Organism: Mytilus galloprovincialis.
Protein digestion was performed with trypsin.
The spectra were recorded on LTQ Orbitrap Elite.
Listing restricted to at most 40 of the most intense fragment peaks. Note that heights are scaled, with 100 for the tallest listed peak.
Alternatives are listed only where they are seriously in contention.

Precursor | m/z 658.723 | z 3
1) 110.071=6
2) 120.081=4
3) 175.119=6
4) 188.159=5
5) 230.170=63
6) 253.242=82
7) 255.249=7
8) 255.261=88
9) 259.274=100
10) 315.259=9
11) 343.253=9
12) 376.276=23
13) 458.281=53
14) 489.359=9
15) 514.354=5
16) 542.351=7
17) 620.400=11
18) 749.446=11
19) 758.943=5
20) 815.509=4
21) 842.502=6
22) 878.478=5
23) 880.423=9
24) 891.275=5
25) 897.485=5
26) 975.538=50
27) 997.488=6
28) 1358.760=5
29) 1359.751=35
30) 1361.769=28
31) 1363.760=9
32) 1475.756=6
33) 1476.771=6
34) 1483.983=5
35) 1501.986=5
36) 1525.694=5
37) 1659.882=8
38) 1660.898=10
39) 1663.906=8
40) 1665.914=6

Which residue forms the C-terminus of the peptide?
Lysine, written K.

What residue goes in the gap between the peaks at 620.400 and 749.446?
Difference 129.046, in line with glutamate (E) (residue mass 129.043).

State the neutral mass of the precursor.
1973.147 Da [(m/z − 1.00728) × 3].

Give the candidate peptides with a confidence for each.
(tmt)-LDPSK(tmt)PEEMIK(tmt) (firm)

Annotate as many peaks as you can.
tag ion 230.170
b2 458.281
y6 975.538
y1 376.276
y3 620.400
y4 749.446
a1 315.259
b1 343.253
y2 489.359
internal-PSK(tmt) 542.351
y9 2+ 758.943
y5 878.478
internal-PSK(tmt)PEE 897.485

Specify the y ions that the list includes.
y1, y2, y3, y4, y5, y6 and y9.

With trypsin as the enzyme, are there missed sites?
No.